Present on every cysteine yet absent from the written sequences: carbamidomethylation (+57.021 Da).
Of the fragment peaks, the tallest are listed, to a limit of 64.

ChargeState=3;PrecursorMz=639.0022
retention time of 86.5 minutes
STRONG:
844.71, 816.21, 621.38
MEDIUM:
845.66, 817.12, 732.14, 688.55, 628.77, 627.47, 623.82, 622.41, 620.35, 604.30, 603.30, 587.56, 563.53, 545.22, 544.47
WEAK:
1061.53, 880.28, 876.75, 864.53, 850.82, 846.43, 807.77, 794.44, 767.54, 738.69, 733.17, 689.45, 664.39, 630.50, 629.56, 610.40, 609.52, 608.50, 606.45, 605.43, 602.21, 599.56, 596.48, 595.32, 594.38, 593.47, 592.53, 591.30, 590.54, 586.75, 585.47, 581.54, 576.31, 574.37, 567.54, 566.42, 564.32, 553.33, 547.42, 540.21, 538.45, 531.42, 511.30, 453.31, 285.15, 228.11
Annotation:
228.11	b2
285.15	b3
453.31	b5
540.21	b6
544.47	y14+++
545.22	b11-H2O++ or b11-NH3++
563.53	y15+++
590.54	y9++ or b16+++
621.38	b7-H2O
688.55	y11++
732.14	y12++
767.54	y13++
816.21	y14++
844.71	y15++
Sequence: (fo)-QAGPASVPLRTEEEFKK - 90%
Modifications: formylation on the N-terminus | Formula: C84H135N23O28 | Precursor error: +0.0 ppm | Intensity explained: 45% | Backbone bonds with an ion: 5 of 16 | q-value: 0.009 | Protein: Protein disulfide-isomerase A3 (PDIA3, P30101) | Protein positions: 131-147 | Observed mass: 1913.985 Da

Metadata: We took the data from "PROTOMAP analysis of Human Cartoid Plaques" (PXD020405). The sample was taken from Homo sapiens. 100 µg protein extract separated on 10% SDS-PAGE; each lane cut into 22 bands, in-gel trypsin digestion; label-free LC-MS/MS on LTQ or LTQ Orbitrap Velos. Experimental condition: material: carotid atherosclerotic plaque tissue; clinical group: carotid atherosclerosis; method: SDS-PAGE in-gel tryptic digest, label-free LC-MS/MS; fraction: gel band 10. The protein sample was treated with trypsin for digestion. The method of fragmentation was CID. MS2 resolution: low (0.5 m/z tolerance).